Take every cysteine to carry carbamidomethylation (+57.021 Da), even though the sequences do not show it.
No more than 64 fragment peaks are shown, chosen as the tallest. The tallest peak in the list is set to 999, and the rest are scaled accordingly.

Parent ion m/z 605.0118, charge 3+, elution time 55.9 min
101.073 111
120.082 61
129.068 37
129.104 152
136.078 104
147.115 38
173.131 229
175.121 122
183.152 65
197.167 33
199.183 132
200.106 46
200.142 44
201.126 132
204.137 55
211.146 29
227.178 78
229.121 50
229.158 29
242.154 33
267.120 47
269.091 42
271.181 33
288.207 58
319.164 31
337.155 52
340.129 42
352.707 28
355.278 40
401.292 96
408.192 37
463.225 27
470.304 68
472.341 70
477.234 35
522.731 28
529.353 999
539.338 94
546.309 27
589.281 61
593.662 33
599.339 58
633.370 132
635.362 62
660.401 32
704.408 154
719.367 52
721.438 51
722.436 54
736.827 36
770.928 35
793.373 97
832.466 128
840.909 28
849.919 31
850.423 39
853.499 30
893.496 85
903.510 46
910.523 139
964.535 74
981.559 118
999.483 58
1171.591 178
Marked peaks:
y1 +R	175.121
y2 +L	288.207
y3 +L	401.292
y5 +GA	529.353
y8 +D(-h2o)NI	853.499
y9 +G	910.523
y10 +A	981.559
b3 +KLL	355.278
b4 +D	470.304
b5 +Y	633.370
b6 +A	704.408
b6++	352.707
b7 +Q	832.466
b8 +A	903.510
b11 +GD(-h2o)N	1171.591
y2-NH3	271.181
y9-NH3	893.496
y10-NH3	964.535
y11-H2O++	546.309
p-NH3+++	599.339
AG internal	129.068
LL-CO internal	199.183
AQ internal	200.106
LD-CO internal	201.126
LL internal	227.178
LD internal	229.121
IGA internal	242.154
GD(-h2o)N internal	269.091
AGD(-h2o)N internal	340.129
LDYA internal	463.225
imm Q	101.073
imm Y	136.078
Candidates, best first:
1) KLLDYAQAGD(-h2o)NIGALLR	85%
Modifications: dehydration on D10; Intensity explained: 66%; Cleavages seen: 12 of 16; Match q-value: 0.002; Observed mass: 1812.014 Da; Residues whose order the peaks leave open: K1-L3, D10-N11, G13-A14

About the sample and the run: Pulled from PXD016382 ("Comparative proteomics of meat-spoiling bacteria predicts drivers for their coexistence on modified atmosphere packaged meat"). Experimental condition: material: bacterial cells; medium: meat simulation medium; time: exponential growth phase. The proteins were cleaved with trypsin. The measurements used Q Exactive HF-X as the mass spectrometer and HCD for fragmentation.